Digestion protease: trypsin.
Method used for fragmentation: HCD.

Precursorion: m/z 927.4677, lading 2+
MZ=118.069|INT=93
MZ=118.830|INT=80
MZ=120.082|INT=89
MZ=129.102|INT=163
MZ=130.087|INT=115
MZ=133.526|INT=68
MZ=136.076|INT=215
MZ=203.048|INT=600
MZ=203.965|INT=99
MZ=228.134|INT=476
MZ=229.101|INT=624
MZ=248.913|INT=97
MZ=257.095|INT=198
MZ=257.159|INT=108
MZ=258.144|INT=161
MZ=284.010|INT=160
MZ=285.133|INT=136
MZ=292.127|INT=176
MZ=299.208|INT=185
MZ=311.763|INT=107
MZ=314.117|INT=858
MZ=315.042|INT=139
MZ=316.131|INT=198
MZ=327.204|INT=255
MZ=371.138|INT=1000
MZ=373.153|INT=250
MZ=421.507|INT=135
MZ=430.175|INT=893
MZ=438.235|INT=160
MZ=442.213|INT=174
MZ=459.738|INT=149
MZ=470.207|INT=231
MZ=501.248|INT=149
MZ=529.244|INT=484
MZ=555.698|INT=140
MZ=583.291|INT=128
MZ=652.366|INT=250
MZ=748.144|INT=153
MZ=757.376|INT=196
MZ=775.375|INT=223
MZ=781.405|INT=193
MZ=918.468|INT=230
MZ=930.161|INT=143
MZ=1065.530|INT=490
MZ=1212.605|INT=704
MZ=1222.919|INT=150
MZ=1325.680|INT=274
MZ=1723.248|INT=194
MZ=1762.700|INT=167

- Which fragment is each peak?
  immonium F 120.082 | y1-H2O 129.102 | y1-NH3 130.087 | immonium Y 136.076 | b1 203.048 | internal IGG 228.134 | y2-H2O 257.159 | y2-NH3 258.144 | internal FH 285.133 | internal YQ 292.127 | b2 316.131 | internal IGGV 327.204 | b3 373.153 | b4 430.175 | y3 438.235 | y7(2+) 459.738 | a5 501.248 | b5 529.244 | y5 652.366 | y6 781.405 | y7 918.468 | y8 1065.530 | y9 1212.605 | y10 1325.680

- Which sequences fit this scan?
  (+42.01)-C(+57.02)IGGVIFFHETLYQK
Reliability: 0.99

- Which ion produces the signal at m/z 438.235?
  The signal at m/z 438.235 corresponds to y3, namely the last 3 residues (YQK), charge 1+.

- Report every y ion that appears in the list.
  y3, y5, y6, y7, y8, y9 and y10.

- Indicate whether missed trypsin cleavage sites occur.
  The peptide contains none.

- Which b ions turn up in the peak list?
  b1, b2, b3, b4 and b5.